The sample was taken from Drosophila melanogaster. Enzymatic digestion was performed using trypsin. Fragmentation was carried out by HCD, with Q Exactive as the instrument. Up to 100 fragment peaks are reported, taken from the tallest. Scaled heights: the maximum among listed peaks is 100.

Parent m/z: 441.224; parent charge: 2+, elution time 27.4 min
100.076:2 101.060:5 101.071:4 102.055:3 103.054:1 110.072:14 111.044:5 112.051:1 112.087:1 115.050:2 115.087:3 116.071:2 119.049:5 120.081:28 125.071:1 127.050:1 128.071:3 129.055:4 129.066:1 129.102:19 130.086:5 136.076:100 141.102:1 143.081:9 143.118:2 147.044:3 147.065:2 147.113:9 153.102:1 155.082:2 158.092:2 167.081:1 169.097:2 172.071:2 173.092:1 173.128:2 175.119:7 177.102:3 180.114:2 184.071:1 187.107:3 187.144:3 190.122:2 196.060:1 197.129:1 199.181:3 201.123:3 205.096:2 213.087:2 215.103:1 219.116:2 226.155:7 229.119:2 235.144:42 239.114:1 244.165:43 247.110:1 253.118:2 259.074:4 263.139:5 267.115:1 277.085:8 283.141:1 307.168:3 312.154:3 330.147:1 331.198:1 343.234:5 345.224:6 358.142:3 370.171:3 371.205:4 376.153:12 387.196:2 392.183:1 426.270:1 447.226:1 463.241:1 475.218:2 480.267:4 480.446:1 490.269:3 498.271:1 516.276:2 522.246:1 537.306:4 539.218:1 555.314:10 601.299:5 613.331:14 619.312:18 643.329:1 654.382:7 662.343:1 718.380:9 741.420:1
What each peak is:
- Imm-E, 102.055
- y1-H2O, 129.102
- y1-NH3, 130.086
- Imm-Y, 136.076
- y1, 147.113
- internal VP, 197.129
- internal VE-CO, 201.123
- internal M(ox)V-CO, 219.116
- y2-H2O, 226.155
- internal VE, 229.119
- a2, 235.144
- y2, 244.165
- internal M(ox)V, 247.110
- internal EM(ox)-H2O, 259.074
- b2, 263.139
- internal EM(ox), 277.085
- y3, 343.234
- internal VEM(ox)-H2O, 358.142
- internal VEM(ox), 376.153
- b3, 392.183
- y4-CH4SO, 426.270
- b4-CH4SO, 475.218
- y4, 490.269
- b4, 539.218
- y5-CH4SO, 555.314
- y5-H2O, 601.299
- y5, 619.312
- y6-CH4SO, 654.382
- y6, 718.380
Shortlist:
  YVEM(ox)VPK (confidence 0.99)
Modified residues: oxidation on M4
Theoretical neutral mass: 880.4364 Da
Bond coverage: 6 of 6
Precursor neutral mass: 880.433 Da
Order not fixed by the main ion series: none